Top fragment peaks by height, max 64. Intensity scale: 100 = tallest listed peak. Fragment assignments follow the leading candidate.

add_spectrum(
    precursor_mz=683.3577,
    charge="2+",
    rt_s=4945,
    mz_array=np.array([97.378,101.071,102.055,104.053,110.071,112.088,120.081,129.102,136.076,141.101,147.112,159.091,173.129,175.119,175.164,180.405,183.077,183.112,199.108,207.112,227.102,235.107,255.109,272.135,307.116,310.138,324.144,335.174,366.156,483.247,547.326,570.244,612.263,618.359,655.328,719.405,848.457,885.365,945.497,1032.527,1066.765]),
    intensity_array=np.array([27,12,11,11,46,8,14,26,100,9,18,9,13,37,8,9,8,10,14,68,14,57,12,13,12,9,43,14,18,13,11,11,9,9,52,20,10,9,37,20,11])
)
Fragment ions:
* 175.119 = y1
* 547.326 = y5
* 618.359 = y6
* 719.405 = y7
* 848.457 = y8
* 945.497 = y9
* 1032.527 = y10
* 235.107 = b2
* 207.112 = a2
* 199.108 = int. PE-CO
* 227.102 = int. PE
* 102.055 = Imm-E
* 112.088 = Imm-R-NH3
* 136.076 = Imm-Y
Interpretation: YAVSPETAALTSR [confident, 99%]
Molecular formula: C59H96N16O21
Error: +5.3 ppm
Matched intensity: 48%
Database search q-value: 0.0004
Protein match: Uncharacterized protein (CHLRE_11g467582v5, A0A2K3D7C7)
Protein positions: 63-75
Taxon: Chlamydomonas reinhardtii
Neutral mass: 1364.701 Da
Residues whose order the peaks leave open: Y1-A2, A9-S12

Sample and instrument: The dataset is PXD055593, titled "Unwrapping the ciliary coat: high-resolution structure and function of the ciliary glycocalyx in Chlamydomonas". The material is from Chlamydomonas reinhardtii. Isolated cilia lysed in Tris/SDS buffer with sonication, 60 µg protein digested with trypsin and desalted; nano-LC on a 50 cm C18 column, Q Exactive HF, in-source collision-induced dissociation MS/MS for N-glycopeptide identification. Sample conditions: strain: M32; genotype: wild type; material: isolated cilia. Proteins were proteolysed with trypsin. Instrument and fragmentation method: Q Exactive HF, HCD.